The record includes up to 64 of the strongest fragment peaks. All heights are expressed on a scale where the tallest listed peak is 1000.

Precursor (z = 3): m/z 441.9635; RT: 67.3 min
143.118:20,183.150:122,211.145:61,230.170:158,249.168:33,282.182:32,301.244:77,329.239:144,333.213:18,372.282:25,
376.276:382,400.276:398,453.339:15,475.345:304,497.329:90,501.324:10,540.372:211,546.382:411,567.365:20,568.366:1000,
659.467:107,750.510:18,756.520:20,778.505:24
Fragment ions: [(376.276, "y1"), (475.345, "y2"), (546.382, "y3"), (659.467, "y4"), (756.520, "y5"), (329.239, "b1"), (400.276, "b2"), (497.329, "b3"), (568.366, "b4"), (778.505, "b6"), (301.244, "a1"), (372.282, "a2"), (540.372, "a4"), (750.510, "a6"), (183.150, "internal-PL-CO"), (211.145, "internal-PL"), (282.182, "internal-APL"), (230.170, "intact tag")]
Proposed peptides:
  (+229.16)-VAPAPLAVK(+229.16) - confident
Elemental formula: C57[13C]8H112N12[15N]2O14
Bond coverage: 8 of 8
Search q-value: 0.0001
Protein: Large ribosomal subunit protein eL8 (RpL7A, P46223)
Location: 17-25
Residues whose order the peaks leave open: none

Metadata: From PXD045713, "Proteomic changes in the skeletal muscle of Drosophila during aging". This one is from Drosophila melanogaster. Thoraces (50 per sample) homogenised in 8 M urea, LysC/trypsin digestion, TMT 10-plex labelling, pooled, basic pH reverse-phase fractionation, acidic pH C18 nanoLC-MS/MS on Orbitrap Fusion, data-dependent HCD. The sample was digested using trypsin. Acquisition details: instrument Orbitrap Fusion, fragmentation HCD.